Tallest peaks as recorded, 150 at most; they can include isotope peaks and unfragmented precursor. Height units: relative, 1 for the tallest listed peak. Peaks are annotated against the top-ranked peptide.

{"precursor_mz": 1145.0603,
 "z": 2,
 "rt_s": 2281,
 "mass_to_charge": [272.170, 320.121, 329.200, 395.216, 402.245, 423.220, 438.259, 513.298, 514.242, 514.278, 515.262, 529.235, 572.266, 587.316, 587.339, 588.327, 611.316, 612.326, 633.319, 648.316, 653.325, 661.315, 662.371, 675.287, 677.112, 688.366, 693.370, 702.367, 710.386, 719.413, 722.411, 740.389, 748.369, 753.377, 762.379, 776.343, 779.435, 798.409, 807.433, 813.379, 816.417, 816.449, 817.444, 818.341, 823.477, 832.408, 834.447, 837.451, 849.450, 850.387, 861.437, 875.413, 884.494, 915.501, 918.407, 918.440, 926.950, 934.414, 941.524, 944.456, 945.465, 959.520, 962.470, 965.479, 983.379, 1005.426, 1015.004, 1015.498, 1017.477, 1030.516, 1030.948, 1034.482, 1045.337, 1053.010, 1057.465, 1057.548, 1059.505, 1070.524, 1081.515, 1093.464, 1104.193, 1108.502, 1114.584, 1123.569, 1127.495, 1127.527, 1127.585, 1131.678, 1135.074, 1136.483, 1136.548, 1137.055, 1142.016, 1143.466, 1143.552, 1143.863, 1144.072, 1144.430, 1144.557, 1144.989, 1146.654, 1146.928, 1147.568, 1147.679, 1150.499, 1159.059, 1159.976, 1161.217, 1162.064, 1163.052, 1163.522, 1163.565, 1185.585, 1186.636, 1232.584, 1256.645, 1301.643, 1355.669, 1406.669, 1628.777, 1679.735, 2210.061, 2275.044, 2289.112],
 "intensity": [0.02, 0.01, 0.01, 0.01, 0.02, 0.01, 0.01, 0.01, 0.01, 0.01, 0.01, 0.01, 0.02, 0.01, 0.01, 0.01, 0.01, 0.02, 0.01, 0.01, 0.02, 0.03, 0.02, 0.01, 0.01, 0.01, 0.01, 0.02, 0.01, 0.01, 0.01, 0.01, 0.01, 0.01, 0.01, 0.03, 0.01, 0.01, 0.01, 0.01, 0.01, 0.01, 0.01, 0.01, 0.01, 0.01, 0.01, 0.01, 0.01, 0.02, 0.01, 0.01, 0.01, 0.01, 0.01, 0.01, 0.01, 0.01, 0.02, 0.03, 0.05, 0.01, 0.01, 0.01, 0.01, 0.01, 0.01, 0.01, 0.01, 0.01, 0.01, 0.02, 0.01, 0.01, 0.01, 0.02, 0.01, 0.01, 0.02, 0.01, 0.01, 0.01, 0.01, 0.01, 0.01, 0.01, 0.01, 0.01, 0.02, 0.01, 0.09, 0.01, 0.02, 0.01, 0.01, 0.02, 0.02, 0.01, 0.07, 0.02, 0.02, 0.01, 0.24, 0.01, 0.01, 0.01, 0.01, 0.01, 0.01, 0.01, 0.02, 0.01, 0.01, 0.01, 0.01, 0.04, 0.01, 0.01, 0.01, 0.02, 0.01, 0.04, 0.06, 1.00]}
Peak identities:
402.25 y3 +LNR
587.32 y5 +GQ
944.46 y8 +NQD
1057.55 y9 +I
1185.59 y10 +Q
1256.65 y11 +A
1628.78 y15
320.12 b3 +FDG
661.32 b6 +LEV
776.34 b7 +D
934.41 b9 +GT
1232.58 b12 +VAQ
813.38 y7-NH3
748.37 y14-H2O 2+
633.32 a6
1136.55 precursor-NH3 2+
2289.11 precursor
1137.06 precursor-NH3 2+ iso1
Best candidate: FDGLEVDGTVAQINQDGQLNR (very likely, 90%)
Modifications: none
Elemental formula: C96H153N29O36
Explained intensity: 46%
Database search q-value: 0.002
Source protein: TonB-dependent outer membrane receptor ChvT (chvT, A0A0H3CCA6)
Neutral mass: 2288.106 Da
Cleavage: one end was not made by the enzyme
Stretches of unproven order: F1-G3, L4-V6, G8-T9, N14-D16, G17-Q18, L19-R21

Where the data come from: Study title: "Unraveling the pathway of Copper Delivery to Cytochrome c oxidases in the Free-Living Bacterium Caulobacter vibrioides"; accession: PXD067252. The sample originates from Caulobacter vibrioides NA1000. Recorded for this sample: strain: NA1000; material: whole cells. Enzyme used for proteolysis: trypsin. Mass spectrometer used: timsTOF Pro.